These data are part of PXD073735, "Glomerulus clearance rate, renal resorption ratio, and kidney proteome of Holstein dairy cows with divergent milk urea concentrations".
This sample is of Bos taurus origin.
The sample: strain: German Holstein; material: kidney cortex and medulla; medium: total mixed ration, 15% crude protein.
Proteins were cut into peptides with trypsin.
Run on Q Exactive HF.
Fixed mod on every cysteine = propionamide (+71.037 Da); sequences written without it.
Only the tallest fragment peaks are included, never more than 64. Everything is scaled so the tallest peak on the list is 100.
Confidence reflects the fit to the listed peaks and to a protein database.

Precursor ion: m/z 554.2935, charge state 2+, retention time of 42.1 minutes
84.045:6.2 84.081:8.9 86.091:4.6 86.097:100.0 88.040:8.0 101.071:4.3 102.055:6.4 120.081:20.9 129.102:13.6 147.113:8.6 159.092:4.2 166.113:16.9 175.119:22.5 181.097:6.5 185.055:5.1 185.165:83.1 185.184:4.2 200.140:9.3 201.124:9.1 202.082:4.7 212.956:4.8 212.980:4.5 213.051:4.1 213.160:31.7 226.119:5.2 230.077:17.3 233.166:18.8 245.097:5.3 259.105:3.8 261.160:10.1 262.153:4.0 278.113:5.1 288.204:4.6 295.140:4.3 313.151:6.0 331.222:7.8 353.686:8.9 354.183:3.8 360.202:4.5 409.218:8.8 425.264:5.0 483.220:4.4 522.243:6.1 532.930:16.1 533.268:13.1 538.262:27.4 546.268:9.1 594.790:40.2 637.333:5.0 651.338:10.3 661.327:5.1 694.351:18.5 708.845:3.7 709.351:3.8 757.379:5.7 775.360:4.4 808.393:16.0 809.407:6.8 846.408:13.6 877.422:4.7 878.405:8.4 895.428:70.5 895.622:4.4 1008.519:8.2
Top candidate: VLSNGVEFSR
Match confidence: secure, 99%
Formula: C48H78N14O16
Monoisotopic mass: 1106.5720 Da
Precursor error: +0.4 ppm
Intensity explained: 56%
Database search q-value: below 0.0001
From protein: Galactose mutarotase (GALM, Q5EA79)
Residues: 122-131
Protein's organism: Bos taurus
Stretches of unproven order: none
Fragment ions:
86.097  immonium L/I
185.165  a2
895.428  y8
213.160  b2
538.262  y4
175.119  y1
120.081  immonium F
694.351  y6
808.393  y7
201.124  internal LS
409.218  y3
878.405  y8-17
1008.519  y9
102.055  immonium E
84.045  immonium E-18
637.333  y5
877.422  y8-18
202.082  internal SN
262.153  y2
259.105  internal SNG